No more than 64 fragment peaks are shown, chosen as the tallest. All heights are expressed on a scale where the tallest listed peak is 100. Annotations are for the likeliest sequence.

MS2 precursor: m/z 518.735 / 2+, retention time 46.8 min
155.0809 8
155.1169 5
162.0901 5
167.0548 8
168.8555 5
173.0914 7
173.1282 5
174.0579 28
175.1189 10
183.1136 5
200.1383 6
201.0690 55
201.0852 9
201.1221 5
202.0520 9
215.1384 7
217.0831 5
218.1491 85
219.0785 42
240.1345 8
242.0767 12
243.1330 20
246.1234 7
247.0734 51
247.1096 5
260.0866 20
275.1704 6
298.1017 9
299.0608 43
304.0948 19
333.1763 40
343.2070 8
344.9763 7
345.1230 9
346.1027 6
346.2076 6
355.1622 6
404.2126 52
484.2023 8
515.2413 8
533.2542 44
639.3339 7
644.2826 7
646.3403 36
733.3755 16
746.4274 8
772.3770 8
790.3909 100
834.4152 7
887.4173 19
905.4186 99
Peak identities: 790.3909 is y8; 905.4186 is y9; 218.1491 is y2; 404.2126 is y4; 247.0734 is b2; 533.2542 is y5; 219.0785 is a2; 333.1763 is y3; 646.3403 is y6; 243.1330 is internal LE; 260.0866 is internal DGS; 304.0948 is b3; 733.3755 is y7; 242.0767 is internal DGS-H2O; 201.0852 is internal EA; 515.2413 is y5-H2O; 772.3770 is y8-H2O; 173.0914 is internal EA-CO; 215.1384 is internal LE-CO; 200.1383 is y2-H2O; 201.1221 is y2-NH3
Sequences that fit:
1. MDGSLEADAK: confident
Modified residues: none; Cleavages seen: 8 of 9; Measured neutral mass: 1035.455 Da; Specificity: one end was not made by the enzyme

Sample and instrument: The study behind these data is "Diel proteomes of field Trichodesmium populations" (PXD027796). Sample conditions: organism: Trichodesmium; material: colonies of mixed morphology; setting: open ocean surface, subtropical Atlantic; extract: SDS protein extract, tryptic digest. The peptides result from digestion with trypsin. Acquisition was done on Q Exactive HF.